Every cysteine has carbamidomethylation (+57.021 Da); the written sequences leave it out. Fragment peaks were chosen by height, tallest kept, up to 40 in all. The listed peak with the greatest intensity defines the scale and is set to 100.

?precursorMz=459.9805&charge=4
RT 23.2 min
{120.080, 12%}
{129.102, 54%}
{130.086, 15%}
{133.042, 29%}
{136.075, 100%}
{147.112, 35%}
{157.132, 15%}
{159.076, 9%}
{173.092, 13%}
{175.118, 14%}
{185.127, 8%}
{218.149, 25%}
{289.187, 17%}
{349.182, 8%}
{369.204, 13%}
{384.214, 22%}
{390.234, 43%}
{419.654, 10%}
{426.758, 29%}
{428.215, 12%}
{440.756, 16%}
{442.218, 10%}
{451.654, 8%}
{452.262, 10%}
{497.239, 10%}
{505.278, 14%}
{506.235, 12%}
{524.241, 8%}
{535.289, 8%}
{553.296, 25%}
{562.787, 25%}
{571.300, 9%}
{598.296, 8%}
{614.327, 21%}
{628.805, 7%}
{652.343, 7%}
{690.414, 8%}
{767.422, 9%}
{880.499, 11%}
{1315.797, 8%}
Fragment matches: 147.11 is y1 +K, 218.15 is y2 +A, 289.19 is y3 +A, 390.23 is y4 +T, 553.30 is y5 +Y, 767.42 is b7, 384.21 is b7^2+, 880.50 is b8 +I, 440.76 is b8^2+, 505.28 is b9^2+ +E, 562.79 is b10^2+ +D, 129.10 is y1-H2O, 130.09 is y1-NH3, 535.29 is y5-H2O, 173.09 is int TA, 133.04 is immonium C(cam), 136.08 is immonium Y
Sequence: KLLHM(ox)AGIEDCYTAAK (0.99)
Mods: oxidation on M5
Formula: C79H129N21O25S2
Calculated monoisotopic mass: 1835.8910 Da
Precursor mass error: +1.0 ppm
Share of listed intensity explained: 64%
Precursor neutral mass: 1835.893 Da
Residues whose order the peaks leave open: K1-G7

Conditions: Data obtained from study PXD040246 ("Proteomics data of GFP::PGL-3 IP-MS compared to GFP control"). Sample origin: Caenorhabditis elegans. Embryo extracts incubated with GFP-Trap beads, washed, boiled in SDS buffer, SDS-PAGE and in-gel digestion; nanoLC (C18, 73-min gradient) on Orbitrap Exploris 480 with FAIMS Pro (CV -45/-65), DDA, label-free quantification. The sample: material: embryos; treatment: heat stress (26 °C); extract: GFP-Trap immunoprecipitation. Proteins were proteolysed with trypsin. Which instrument and fragmentation? Orbitrap Exploris 480 and HCD.